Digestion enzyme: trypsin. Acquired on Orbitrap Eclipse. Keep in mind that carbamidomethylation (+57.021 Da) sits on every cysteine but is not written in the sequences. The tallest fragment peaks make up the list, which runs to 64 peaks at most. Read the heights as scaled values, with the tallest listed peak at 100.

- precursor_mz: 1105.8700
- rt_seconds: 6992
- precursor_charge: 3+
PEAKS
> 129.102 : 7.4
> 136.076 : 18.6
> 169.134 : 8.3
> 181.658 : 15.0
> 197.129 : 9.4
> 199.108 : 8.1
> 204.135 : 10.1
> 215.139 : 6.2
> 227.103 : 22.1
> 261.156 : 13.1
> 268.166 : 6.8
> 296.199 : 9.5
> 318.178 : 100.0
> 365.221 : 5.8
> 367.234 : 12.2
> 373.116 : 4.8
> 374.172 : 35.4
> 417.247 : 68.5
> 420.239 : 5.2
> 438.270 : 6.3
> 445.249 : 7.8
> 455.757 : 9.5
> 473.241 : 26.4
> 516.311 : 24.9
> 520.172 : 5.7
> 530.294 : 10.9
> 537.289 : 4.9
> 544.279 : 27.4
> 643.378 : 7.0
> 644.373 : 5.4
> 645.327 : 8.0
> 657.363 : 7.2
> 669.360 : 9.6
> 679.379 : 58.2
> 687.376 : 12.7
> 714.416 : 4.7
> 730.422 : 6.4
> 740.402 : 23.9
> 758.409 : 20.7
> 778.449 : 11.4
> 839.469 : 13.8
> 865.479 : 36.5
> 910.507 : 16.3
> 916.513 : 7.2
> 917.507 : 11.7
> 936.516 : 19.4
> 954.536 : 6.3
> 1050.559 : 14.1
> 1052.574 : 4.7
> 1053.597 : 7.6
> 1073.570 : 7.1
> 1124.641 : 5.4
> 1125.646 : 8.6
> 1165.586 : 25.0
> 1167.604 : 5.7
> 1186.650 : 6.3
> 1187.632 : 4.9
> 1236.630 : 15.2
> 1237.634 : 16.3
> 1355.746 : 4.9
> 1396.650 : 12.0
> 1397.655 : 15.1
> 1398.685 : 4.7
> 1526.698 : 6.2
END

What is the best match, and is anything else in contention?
{"LTPEFVAPVVAYLCTEECADNASVYVVGGGK": "99%"}

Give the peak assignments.
  129.10 y1-H2O
  136.08 imm(Y)
  197.13 b2-H2O
  199.11 internal-TP
  204.14 y2
  215.14 b2
  227.10 internal-PE
  261.16 y3
  268.17 internal-VAP
  296.20 internal-PVV
  318.18 y4
  367.23 internal-VAPV
  374.17 internal-PEF
  417.25 y5
  473.24 internal-PEFV
  516.31 y6
  520.17 internal-CTEE
  530.29 internal-PVVAY
  544.28 internal-PEFVA
  643.38 internal-PVVAYL
  669.36 b6-H2O
  679.38 y7
  687.38 b6
  740.40 b7-H2O
  758.41 b7
  778.45 y8
  865.48 y9
  936.52 y10
  954.54 b9
  1050.56 y11
  1053.60 b10
  1124.64 b11
  1165.59 y12
  1236.63 y13
  1237.63 y13 iso1
  1396.65 y14
  1397.66 y14 iso1

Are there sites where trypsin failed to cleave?
No missed cleavages.

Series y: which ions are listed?
y2, y3, y4, y5, y6, y7, y8, y9, y10, y11, y12, y13 and y14.

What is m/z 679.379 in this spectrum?
The annotation at m/z 679.379 is y7, which stands for the last 7 residues (YVVGGGK), charge 1+.